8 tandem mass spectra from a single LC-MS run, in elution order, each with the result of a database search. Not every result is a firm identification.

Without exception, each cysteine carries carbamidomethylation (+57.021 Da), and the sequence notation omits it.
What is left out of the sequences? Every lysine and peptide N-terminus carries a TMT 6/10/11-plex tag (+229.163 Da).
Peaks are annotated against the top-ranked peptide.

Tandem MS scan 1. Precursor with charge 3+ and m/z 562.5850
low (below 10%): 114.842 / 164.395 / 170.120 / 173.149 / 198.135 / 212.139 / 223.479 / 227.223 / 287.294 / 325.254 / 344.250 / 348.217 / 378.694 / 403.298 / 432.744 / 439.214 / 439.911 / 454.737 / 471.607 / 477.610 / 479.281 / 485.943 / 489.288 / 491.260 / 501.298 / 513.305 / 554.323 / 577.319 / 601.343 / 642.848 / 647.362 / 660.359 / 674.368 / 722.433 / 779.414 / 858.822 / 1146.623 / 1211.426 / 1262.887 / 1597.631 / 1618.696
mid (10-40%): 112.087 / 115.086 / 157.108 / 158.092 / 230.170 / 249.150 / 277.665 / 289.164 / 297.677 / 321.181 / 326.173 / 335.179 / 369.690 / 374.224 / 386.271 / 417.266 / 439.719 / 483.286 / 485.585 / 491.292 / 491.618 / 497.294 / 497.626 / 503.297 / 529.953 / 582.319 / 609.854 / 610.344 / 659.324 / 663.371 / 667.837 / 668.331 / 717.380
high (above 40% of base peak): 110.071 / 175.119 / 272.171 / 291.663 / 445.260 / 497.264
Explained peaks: imm. H = 110.07, imm. R-NH3 = 112.09, y1-H2O = 157.11, y1-NH3 = 158.09, y1 = 175.12, tag ion = 230.17, y4-H3PO4++ = 249.15, b4++ = 291.66, y5-H3PO4++ = 297.68, b5-H2O++ = 326.17, b5++ = 335.18, b6-H2O++ = 369.69, b2 = 374.22, b6++ = 378.69, a3 = 417.27, b3 = 445.26, y4-H3PO4 = 497.29, a4 = 554.32, b4 = 582.32
Candidate peptides: {"SGAHSSAS[Phospho]PPRS[Phospho]R": "45%", "SGAHSS[Phospho]ASPPRS[Phospho]R": "35%", "SGAHS[Phospho]SASPPRS[Phospho]R": "15%"}

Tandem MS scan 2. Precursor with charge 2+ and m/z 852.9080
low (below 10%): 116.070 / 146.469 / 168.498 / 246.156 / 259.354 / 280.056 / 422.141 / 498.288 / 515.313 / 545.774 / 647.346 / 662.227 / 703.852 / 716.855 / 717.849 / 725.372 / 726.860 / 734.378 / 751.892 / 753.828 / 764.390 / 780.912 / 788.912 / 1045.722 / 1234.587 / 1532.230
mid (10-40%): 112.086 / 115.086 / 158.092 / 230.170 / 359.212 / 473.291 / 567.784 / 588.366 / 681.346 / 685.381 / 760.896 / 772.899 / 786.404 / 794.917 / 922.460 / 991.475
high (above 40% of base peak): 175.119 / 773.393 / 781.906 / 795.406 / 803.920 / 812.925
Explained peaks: imm. R-NH3 = 112.09, y1-NH3 = 158.09, y1 = 175.12, tag ion = 230.17, y2 = 246.16, b1 = 359.21, b2-NH3 = 498.29, b2 = 515.31, b9-H3PO4++ = 567.78, a3 = 588.37, y6 = 647.35, b11-H3PO4++ = 681.35, b4-H3PO4 = 685.38, y7 = 734.38, precursor-H3PO4++ = 803.92, y9 = 922.46, y10-H3PO4 = 991.48
Candidate peptides: {"ERTS[Phospho]TSSSSVQAR": "90%", "ERT[Phospho]STSSSSVQAR": "5%"}
Elemental formula: C61[13C]4H115N21[15N]O29P
Precursor error: -1.6 ppm

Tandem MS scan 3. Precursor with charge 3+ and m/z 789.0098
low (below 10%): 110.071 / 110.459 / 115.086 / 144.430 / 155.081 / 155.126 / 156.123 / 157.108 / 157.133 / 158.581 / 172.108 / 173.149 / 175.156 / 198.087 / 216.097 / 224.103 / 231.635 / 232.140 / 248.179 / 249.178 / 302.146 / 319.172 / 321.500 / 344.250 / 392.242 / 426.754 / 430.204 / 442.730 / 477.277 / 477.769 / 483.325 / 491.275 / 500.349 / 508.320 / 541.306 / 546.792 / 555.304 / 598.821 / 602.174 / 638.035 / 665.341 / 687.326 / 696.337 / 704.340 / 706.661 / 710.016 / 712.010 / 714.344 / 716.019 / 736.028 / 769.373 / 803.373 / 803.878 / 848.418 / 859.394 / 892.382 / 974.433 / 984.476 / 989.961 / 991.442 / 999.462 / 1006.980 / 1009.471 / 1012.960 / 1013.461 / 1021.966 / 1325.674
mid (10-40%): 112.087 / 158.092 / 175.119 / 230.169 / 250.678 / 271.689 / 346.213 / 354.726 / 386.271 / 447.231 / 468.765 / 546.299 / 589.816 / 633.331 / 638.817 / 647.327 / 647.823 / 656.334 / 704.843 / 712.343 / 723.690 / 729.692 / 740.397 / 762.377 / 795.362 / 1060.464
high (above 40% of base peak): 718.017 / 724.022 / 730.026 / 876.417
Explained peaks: imm. R-NH3 = 112.09, y1-H2O = 157.11, y1-NH3 = 158.09, y1 = 175.12, tag ion = 230.17, y2 = 232.14, b2++ = 271.69, y3-NH3 = 302.15, y3 = 319.17, b4-H3PO4++ = 354.73, b1 = 386.27, b6-H3PO4++ = 426.75, y4-NH3 = 430.20, y4 = 447.23, b7-H3PO4++ = 491.28, y5 = 546.30, b8-H3PO4++ = 555.30, y6 = 633.33, y7 = 762.38, y8-NH3 = 859.39, y8 = 876.42, y9 = 991.44, y10-H3PO4 = 1060.46
Candidate peptides: {"RRPS[Phospho]GSEQS[Phospho]DNESVQSGR": "60%", "RRPSGS[Phospho]EQS[Phospho]DNESVQSGR": "35%"}

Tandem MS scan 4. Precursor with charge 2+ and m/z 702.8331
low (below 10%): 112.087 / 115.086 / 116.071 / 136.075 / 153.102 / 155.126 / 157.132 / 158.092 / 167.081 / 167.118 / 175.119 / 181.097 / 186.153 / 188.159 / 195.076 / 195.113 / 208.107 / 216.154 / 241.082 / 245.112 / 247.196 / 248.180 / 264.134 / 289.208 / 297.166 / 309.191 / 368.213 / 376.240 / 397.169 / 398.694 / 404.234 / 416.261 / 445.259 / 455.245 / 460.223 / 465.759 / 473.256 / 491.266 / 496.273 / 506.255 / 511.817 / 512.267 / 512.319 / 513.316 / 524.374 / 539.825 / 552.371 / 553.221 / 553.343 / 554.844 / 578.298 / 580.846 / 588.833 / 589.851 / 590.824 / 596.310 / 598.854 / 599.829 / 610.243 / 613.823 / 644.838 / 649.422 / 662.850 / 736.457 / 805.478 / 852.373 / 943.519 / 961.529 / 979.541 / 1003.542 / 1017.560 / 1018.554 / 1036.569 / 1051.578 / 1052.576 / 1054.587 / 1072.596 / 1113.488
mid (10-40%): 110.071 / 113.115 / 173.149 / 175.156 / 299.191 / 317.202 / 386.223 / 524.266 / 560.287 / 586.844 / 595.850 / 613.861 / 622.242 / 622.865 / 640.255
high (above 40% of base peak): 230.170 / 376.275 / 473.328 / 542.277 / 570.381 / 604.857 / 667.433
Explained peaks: tag ion = 230.17, a1 = 289.21, b1 = 317.20, a2 = 376.24, y1 = 376.28, b2-H2O = 386.22, b2 = 404.23, b3-H3PO4 = 473.26, y2 = 473.33, y3-H2O = 552.37, b3-H2O = 553.22, y3 = 570.38, b4-H3PO4 = 640.26, y4-H2O = 649.42, y4 = 667.43, y5-H3PO4 = 736.46
Candidate peptides: {"SSS[Phospho]S[Phospho]PPPK": "90%", "SS[Phospho]SS[Phospho]PPPK": "5%"}
Elemental formula: C49[13C]8H97N11[15N]2O23P2
Precursor error: +0.8 ppm

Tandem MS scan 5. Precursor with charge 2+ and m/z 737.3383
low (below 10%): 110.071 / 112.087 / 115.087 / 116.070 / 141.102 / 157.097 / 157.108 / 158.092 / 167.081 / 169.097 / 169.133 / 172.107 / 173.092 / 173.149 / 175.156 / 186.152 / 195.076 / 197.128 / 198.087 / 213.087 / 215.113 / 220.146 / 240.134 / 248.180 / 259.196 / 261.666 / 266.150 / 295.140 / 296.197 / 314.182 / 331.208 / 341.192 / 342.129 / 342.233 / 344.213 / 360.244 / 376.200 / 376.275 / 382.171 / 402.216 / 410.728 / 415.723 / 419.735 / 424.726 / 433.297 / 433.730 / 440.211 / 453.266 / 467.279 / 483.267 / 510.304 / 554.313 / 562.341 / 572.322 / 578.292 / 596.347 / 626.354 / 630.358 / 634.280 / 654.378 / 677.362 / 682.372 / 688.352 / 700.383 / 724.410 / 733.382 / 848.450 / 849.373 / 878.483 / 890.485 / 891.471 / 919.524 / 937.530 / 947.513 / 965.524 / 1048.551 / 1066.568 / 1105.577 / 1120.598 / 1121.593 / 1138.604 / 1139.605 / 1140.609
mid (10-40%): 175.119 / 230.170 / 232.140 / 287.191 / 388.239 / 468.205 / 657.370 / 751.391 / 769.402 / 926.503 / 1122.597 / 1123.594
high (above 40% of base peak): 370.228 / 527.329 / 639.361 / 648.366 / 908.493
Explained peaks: imm. R-NH3 = 112.09, internal VG = 157.10, y1-H2O = 157.11, y1-NH3 = 158.09, internal PV-CO = 169.13, y1 = 175.12, internal PV = 197.13, y2-NH3 = 215.11, tag ion = 230.17, y2 = 232.14, a1 = 259.20, b1 = 287.19, internal PVV = 296.20, y3-NH3 = 314.18, y3 = 331.21, b2-H3PO4 = 370.23, a2 = 440.21, b3-H3PO4 = 467.28, b2 = 468.21, y5-NH3 = 510.30, y5 = 527.33, b4-H3PO4 = 554.31, y6-H3PO4 = 596.35, b4-H2O = 634.28, b5-H3PO4 = 682.37, precursor-H3PO4++ = 688.35, y7-H3PO4 = 724.41, b6-H3PO4 = 849.37, y9-H3PO4 = 908.49
Candidate peptides: {"GT[Phospho]PSQS[Phospho]PVVGR": "99%"}
Elemental formula: C53[13C]4H99N16[15N]O24P2
Precursor error: -0.6 ppm

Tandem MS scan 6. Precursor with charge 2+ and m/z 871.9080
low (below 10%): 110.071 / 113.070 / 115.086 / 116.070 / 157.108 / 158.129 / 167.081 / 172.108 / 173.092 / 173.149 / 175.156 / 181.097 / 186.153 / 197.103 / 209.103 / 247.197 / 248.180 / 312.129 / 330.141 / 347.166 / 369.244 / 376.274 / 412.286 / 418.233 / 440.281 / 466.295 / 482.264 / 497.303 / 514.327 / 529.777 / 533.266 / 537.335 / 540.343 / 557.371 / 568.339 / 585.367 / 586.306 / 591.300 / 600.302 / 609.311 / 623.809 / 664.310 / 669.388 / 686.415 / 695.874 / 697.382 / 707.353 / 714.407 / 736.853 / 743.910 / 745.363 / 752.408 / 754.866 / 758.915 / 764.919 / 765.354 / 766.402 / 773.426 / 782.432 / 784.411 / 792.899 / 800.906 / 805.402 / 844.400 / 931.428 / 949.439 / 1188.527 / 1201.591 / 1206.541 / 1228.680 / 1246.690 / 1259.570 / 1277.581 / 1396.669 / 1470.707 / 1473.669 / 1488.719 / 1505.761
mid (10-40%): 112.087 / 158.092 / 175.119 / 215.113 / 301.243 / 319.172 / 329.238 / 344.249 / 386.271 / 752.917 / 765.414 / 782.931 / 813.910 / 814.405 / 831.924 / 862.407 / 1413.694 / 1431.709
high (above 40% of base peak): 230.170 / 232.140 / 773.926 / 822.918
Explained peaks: imm. R-NH3 = 112.09, y1-H2O = 157.11, y1-NH3 = 158.09, y1 = 175.12, y2-NH3 = 215.11, tag ion = 230.17, y2 = 232.14, y3-NH3 = 330.14, y3 = 347.17, b1 = 386.27, b2-NH3 = 440.28, b3-NH3 = 497.30, b3 = 514.33, y5 = 533.27, a4 = 557.37, b4-NH3 = 568.34, b4 = 585.37, b10-H3PO4++ = 600.30, y6 = 664.31, a5 = 686.42, b5-NH3 = 697.38, b12-H3PO4++ = 707.35, b5 = 714.41, y7 = 765.35, precursor-H3PO4++ = 822.92, y8-H2O = 844.40, y8 = 862.41, y9-H3PO4 = 931.43, y12-H3PO4 = 1188.53, y13-H3PO4 = 1259.57, b12-H3PO4 = 1413.69, b13-H3PO4 = 1470.71
Candidate peptides: {"RAGAES[Phospho]PTMSVDGR": "99%"}
Elemental formula: C64[13C]4H117N21[15N]O27PS
Precursor error: -0.4 ppm
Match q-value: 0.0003

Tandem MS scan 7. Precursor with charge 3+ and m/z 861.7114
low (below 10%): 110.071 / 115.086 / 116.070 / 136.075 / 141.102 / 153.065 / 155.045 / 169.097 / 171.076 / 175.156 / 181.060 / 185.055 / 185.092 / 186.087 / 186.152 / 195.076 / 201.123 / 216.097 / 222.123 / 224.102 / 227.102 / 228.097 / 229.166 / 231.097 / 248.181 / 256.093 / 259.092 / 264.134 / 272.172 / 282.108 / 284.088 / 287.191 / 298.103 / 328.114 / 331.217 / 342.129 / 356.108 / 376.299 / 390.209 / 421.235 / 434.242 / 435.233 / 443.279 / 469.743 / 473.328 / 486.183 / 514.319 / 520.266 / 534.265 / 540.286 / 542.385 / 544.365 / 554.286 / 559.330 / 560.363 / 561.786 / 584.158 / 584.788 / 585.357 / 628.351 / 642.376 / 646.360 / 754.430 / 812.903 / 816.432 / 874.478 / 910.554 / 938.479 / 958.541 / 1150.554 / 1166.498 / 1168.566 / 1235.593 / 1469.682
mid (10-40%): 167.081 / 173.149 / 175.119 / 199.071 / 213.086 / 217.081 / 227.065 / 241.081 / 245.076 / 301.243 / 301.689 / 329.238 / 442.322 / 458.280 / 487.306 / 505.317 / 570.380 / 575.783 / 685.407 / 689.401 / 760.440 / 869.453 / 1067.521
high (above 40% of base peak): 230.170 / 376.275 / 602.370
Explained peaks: internal SP-H2O = 167.08, internal SP = 185.09, internal NA = 186.09, internal DT-H2O = 199.07, internal ET-H2O = 213.09, internal TN = 216.10, internal DT = 217.08, internal ED-H2O = 227.07, internal PE = 227.10, tag ion = 230.17, internal ET = 231.10, internal ED = 245.08, a1 = 301.24, y3++ = 301.69, b1 = 329.24, y1 = 376.28, b2 = 442.32, y2-H2O = 487.31, y2 = 505.32, a3 = 542.39, b3 = 570.38, y3 = 602.37, b4 = 685.41, y4 = 689.40, b5-H3PO4 = 754.43, y5 = 760.44, b6-H3PO4 = 869.45, y6 = 874.48
Candidate peptides: {"VLQDS[Phospho]DS[Phospho]ETEDTNASPEK": "45%", "VLQDS[Phospho]DSET[Phospho]EDTNASPEK": "40%", "VLQDS[Phospho]DSETEDT[Phospho]NASPEK": "10%"}

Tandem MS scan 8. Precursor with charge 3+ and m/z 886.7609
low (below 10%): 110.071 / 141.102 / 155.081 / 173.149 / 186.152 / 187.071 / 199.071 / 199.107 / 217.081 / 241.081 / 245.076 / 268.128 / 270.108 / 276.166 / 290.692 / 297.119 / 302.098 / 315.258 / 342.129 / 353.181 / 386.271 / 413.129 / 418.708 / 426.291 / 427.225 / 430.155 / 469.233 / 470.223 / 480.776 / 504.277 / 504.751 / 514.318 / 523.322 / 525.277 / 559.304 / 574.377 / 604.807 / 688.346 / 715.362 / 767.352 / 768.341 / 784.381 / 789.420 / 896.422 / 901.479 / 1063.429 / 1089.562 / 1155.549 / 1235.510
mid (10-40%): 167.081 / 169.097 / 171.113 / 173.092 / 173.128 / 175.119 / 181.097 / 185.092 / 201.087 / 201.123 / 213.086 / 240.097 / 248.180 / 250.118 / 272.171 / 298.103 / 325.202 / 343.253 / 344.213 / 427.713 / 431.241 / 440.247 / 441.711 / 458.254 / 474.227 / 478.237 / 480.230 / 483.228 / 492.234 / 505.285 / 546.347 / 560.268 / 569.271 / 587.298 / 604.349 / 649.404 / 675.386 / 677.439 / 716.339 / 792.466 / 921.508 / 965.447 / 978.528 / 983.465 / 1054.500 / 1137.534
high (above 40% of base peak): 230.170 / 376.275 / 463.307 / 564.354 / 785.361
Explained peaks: tag ion = 230.17, internal GED = 302.10, b1 = 344.21, y1 = 376.28, internal QGED = 430.16, b2-H2O = 440.25, b2 = 458.25, y2 = 463.31, y3-H2O = 546.35, a3 = 559.30, y3 = 564.35, b3 = 587.30, y4 = 677.44, a4 = 688.35, b4 = 716.34, b5-H3PO4 = 785.36, y13++ = 789.42, y5 = 792.47, y6 = 921.51, y7 = 978.53, b7-H3PO4 = 983.47, b8-H3PO4 = 1054.50, b7-H2O = 1063.43, y8-NH3 = 1089.56, b9-H3PO4 = 1155.55, b9-H2O = 1235.51
Candidate peptides: {"NNEES[Phospho]PTATVAEQGEDITSK": "99%"}
Elemental formula: C101[13C]8H179N26[15N]2O46P
Precursor error: +5.0 ppm

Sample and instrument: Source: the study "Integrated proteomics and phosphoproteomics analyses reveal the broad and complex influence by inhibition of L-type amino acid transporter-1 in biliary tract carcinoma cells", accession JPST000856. Taxonomy: Homo sapiens. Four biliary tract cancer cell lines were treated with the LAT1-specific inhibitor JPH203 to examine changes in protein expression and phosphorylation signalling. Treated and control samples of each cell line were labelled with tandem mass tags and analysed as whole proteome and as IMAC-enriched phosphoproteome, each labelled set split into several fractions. Cells treated with JPH203 for 1 day; proteins digested, TMT-labelled, phosphopeptides enriched by immobilized metal affinity chromatography (IMAC) or whole proteome analysed; fractionated; LC-MS/MS on Q Exactive with MS2-based TMT quantitation. The sample: strain: KKU-055; material: biliary tract cancer cells; extract: IMAC phosphopeptide enrichment. Digestion of the proteins employed trypsin. Recorded on Q Exactive.